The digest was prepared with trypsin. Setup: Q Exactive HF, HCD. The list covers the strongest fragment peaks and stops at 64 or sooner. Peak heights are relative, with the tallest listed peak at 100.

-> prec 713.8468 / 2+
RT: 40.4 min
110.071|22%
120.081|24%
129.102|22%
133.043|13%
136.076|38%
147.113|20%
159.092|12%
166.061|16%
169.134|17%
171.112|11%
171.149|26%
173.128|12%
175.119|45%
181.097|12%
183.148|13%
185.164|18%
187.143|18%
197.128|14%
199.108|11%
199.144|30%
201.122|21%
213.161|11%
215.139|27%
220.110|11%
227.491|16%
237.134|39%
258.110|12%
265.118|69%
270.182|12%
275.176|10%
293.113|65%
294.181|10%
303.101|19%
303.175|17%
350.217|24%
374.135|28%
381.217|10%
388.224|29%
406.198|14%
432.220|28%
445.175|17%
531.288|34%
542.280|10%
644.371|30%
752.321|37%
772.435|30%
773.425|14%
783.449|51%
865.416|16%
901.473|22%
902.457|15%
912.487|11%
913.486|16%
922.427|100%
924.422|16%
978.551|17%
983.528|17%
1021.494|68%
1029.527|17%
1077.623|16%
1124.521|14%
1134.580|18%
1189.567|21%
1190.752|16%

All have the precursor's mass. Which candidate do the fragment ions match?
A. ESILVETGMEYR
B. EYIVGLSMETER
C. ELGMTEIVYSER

The answer is B.

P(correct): 0.98
Peak identities:
- y8, 922.427
- a2, 265.118
- y9, 1021.494
- b2, 293.113
- y1, 175.119
- immonium Y, 136.076
- y6, 752.321
- y10, 1134.580
- y7, 865.416
- b3, 406.198
- internal IVG, 270.182